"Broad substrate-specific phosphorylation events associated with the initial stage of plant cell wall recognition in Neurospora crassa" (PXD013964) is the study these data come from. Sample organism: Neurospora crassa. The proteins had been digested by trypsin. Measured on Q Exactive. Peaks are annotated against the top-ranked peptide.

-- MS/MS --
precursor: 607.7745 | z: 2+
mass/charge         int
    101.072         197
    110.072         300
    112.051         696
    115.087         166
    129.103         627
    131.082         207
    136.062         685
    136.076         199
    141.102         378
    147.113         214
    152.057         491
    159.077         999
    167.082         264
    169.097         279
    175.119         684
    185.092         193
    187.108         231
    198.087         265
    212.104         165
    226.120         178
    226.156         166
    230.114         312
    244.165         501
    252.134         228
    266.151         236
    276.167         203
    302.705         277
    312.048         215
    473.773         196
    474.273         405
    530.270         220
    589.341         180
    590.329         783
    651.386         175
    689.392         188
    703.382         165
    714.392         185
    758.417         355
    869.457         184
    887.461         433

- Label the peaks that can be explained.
  175.12 → y1
276.17 → y2
590.33 → y5
689.39 → y6
159.08 → b2
230.11 → b3
758.42 → y7-H3PO4
887.46 → y8-H3PO4
212.10 → b3-H2O
131.08 → a2

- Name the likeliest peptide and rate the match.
  1) TGAES[Phospho]VSNLTR, 0.99

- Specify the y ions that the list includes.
  y1, y2, y5 and y6.

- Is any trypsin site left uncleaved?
  No missed sites.